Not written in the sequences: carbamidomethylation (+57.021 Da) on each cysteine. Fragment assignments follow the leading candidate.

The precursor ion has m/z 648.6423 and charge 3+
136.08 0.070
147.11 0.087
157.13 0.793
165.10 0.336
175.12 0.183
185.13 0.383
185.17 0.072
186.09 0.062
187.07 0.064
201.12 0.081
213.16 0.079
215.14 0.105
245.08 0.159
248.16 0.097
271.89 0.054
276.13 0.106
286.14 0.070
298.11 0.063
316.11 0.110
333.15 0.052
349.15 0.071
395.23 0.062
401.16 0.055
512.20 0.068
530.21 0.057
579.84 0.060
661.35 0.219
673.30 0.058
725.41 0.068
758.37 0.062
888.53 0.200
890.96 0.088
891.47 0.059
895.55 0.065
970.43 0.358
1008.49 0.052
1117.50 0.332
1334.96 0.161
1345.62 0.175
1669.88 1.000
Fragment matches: 147.11 [y1], 157.13 [a2], 185.13 [b2], 248.16 [y2], 286.14 [int(DAV)], 298.11 [int(EDA-H2O)], 316.11 [int(EDA)], 395.23 [y3], 401.16 [int(DAVD)], 758.37 [y13++], 970.43 [y8], 1117.50 [y9], 1345.62 [y11]
Hits:
1. ALEDAVDLFGHDHEFTK [99%]
Modified residues: none
Precursor error: -0.5 ppm
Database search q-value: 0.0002
Protein: Leukotriene A(4) hydrolase (BJF96_g2708, A0A2J8CB68)
Residues: 345-361
Species: Verticillium dahliae
Precursor neutral mass: 1942.905 Da
Residues whose order the peaks leave open: A1-L2, E3-D4, A5-V6, D7-L8, G10-E14

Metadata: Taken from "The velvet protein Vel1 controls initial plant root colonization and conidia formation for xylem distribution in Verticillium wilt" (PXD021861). Biological source: Verticillium dahliae JR2. The enzyme used for digestion was trypsin. The instrument used was Q Exactive HF. Note that fragments of known charge are reported as if singly charged.